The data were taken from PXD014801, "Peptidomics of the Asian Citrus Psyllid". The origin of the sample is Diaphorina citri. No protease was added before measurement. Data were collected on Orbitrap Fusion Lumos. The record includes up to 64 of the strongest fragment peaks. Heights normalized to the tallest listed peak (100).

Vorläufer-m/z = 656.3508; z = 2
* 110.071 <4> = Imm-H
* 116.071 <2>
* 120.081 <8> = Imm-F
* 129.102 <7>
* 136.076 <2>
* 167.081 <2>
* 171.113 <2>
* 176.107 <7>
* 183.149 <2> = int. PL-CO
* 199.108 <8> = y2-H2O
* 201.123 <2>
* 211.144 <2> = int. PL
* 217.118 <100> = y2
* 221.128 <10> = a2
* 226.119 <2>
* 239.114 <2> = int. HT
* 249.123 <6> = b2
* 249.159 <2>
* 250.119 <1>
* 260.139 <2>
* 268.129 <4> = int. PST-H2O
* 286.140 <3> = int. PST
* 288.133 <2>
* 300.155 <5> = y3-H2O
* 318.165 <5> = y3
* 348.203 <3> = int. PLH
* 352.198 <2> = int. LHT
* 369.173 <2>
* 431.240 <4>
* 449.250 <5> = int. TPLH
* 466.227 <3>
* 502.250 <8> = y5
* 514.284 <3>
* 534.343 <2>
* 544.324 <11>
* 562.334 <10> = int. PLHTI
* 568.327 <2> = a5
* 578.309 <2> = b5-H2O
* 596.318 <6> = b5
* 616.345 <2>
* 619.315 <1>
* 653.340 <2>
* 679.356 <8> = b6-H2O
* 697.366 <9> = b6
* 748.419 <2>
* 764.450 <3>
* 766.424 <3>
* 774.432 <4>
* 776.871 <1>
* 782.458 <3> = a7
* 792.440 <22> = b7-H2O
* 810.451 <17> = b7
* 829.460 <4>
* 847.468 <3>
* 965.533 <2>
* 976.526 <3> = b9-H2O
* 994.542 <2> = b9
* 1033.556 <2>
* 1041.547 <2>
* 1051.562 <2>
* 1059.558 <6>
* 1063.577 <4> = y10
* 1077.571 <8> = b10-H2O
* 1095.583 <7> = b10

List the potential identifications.
FTPLHTIPSTPT
Confidence: near certain

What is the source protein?
Alpha-endosulfine (LOC103520391, A0A1S3DKE3), residues 129 to 140.

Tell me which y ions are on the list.
y2, y3, y5 and y10.

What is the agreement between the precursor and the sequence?
theoretical_mz=656.3508; error=0.0 ppm.